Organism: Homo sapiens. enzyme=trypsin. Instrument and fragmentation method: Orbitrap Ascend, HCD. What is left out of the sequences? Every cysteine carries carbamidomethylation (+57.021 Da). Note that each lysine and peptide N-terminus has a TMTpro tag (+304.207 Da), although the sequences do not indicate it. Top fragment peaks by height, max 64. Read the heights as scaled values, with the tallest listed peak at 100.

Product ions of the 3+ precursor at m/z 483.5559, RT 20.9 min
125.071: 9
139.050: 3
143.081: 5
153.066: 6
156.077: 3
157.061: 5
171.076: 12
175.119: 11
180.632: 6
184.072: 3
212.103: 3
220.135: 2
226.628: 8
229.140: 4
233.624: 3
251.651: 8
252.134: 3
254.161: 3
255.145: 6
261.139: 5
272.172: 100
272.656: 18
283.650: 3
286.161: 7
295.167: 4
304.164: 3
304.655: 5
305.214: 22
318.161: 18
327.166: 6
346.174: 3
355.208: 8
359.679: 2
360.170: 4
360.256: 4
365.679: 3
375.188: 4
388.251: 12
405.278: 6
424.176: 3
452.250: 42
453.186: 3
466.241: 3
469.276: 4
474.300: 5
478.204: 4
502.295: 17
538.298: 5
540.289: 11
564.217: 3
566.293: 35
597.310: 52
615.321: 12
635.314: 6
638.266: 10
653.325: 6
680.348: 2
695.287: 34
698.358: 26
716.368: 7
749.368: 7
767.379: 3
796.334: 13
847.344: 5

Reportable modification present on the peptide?
Yes; oxidation on M1 and phosphorylation on T8.

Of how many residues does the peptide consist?
10 amino acid residues.

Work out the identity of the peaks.
y1: 175.119
y2-H2O: 254.161
y2-NH3: 255.145
y2: 272.172
tag ion: 305.214
y3-H3PO4: 355.208
b1: 452.250
y3: 453.186
b2-CH4SO: 502.295
a2: 538.298
y5-H3PO4: 540.289
y4-NH3: 564.217
b2: 566.293
y6-H3PO4: 597.310
b3-H2O: 635.314
y5: 638.266
b3: 653.325
y6: 695.287
y7-H3PO4: 698.358
y7: 796.334

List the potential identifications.
M[+15.9949]NSTGGQT[+79.9663]PR [0.99]

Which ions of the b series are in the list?
b1, b2 and b3.

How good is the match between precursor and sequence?
Expected m/z 483.5557; deviation +0.5 ppm.

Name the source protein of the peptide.
Protein IWS1 homolog (IWS1, Q96ST2), residues 718 to 727.

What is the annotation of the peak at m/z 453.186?
Peak at m/z 453.186, assigned y3: the last 3 residues (TPR), charge 1+.